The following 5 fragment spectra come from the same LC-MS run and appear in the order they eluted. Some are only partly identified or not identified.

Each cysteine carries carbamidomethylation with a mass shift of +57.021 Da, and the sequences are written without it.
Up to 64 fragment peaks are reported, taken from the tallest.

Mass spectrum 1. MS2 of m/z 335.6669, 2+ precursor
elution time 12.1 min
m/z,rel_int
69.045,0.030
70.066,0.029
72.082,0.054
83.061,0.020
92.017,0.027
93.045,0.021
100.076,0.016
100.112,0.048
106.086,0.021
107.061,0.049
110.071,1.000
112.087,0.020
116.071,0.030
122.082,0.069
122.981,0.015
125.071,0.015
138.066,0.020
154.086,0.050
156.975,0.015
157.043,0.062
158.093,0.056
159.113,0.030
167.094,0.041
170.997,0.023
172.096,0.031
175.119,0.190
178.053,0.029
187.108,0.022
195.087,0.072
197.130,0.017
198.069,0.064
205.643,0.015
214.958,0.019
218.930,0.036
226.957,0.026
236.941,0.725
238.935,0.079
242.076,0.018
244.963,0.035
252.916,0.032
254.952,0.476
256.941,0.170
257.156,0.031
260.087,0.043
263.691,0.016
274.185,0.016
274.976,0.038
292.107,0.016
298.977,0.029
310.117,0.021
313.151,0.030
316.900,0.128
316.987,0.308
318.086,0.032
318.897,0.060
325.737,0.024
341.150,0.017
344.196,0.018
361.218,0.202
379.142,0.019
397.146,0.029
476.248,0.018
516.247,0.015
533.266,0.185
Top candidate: no reliable match

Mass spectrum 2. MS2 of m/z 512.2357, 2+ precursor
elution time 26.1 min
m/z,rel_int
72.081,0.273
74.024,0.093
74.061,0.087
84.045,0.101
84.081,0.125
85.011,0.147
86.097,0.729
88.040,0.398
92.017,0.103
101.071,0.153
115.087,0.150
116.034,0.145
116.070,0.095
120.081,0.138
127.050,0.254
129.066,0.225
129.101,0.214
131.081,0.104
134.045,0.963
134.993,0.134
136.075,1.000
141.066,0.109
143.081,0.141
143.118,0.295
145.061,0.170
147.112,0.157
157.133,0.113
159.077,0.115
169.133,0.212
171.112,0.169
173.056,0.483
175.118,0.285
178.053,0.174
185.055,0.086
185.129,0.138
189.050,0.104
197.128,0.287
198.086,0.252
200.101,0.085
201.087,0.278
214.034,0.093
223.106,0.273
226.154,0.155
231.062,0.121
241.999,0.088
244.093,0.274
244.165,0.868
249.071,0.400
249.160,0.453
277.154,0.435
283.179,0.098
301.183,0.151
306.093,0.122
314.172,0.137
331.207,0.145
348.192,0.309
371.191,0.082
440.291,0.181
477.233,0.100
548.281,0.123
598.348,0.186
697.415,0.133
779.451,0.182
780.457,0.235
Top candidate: YLAEVAAGDD, confident
Precursor error: +1.2 ppm
Matched intensity: 42%
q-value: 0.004
Annotated peaks:
72.081	immonium V
84.045	immonium E-H2O
86.097	immonium L/I
88.040	immonium D
116.034	y1-H2O+
134.045	y1+
136.075	immonium Y
200.101	internal-AAG
231.062	y2-H2O+
244.093	internal-AGD
249.071	y2+
249.160	a2+
277.154	b2+
306.093	y3+
314.172	internal-LAE
348.192	b3+
371.191	internal-AEVA
477.233	b4+

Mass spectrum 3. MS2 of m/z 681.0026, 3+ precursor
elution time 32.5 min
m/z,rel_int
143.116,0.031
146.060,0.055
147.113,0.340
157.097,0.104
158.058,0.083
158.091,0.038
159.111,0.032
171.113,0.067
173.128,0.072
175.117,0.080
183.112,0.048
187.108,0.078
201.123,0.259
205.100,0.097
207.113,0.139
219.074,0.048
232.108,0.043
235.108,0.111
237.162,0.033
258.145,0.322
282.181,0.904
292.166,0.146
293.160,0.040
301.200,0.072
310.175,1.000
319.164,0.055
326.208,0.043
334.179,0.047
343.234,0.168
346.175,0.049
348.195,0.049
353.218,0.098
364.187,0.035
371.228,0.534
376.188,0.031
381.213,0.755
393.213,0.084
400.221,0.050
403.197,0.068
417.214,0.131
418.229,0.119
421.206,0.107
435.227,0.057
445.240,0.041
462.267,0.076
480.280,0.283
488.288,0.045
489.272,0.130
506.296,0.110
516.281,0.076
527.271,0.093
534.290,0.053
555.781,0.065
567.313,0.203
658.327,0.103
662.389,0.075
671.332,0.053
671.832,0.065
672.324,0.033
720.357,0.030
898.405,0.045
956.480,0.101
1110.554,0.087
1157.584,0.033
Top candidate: unidentified

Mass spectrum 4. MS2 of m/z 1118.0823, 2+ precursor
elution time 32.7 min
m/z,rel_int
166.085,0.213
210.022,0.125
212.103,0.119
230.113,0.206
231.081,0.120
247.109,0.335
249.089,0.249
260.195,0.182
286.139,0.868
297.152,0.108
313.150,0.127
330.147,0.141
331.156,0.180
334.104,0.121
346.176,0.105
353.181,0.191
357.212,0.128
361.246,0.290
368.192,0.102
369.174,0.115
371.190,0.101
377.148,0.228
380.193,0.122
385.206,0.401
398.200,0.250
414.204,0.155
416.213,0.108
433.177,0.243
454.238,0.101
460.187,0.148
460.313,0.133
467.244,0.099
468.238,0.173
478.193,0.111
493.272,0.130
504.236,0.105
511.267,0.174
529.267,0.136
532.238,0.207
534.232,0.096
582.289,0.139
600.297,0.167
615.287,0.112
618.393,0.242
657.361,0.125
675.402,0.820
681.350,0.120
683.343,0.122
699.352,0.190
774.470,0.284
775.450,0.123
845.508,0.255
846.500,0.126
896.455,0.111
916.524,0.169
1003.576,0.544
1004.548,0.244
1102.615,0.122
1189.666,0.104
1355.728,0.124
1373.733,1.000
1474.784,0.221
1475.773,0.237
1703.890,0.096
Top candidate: ADVVM(+15.99)TQTPSSVSAAVGGTVTIK, likely
Annotated peaks:
212.103	internal-SAA-H2O
230.113	internal-SAA
260.195	y2+
286.139	b3+
346.176	internal-VVM(+15.99)
357.212	a4+
361.246	y3+
371.190	internal-PSSV
377.148	internal-M(+15.99)TQ
385.206	b4+
460.313	y4+
478.193	internal-M(+15.99)TQT
532.238	b5+
615.287	b6-H2O+
618.393	y6+
675.402	y7+
774.470	y8+
845.508	y9+
1003.576	y11+
1189.666	y13+
1355.728	y15-H2O+
1474.784	y16+
1703.890	y18+

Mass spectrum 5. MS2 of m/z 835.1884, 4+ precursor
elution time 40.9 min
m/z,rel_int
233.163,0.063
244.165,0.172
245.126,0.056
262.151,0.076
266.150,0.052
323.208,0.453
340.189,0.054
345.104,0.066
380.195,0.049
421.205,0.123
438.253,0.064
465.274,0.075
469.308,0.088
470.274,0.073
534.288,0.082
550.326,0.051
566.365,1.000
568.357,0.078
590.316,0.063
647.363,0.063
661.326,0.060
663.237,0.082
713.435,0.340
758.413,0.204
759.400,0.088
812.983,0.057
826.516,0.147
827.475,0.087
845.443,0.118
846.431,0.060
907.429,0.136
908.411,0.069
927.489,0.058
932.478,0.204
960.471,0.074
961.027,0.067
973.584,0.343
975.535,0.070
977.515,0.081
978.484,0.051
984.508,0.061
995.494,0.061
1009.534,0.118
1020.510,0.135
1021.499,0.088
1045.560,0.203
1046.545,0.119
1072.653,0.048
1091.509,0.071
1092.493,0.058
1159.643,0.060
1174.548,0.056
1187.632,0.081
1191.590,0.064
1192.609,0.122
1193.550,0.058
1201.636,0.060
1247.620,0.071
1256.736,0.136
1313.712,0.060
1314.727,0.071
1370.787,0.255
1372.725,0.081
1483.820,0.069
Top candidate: none found

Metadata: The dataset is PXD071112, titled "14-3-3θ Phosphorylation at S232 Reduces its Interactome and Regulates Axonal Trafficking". Taxon: Mus musculus. Experimental condition: material: cerebral cortex; genotype: 14-3-3θ S232A knock-in; sex: male; time: 3 months of age; extract: anti-14-3-3θ immunoprecipitation. The enzyme used for digestion was trypsin. Acquired on LTQ Orbitrap Velos with HCD.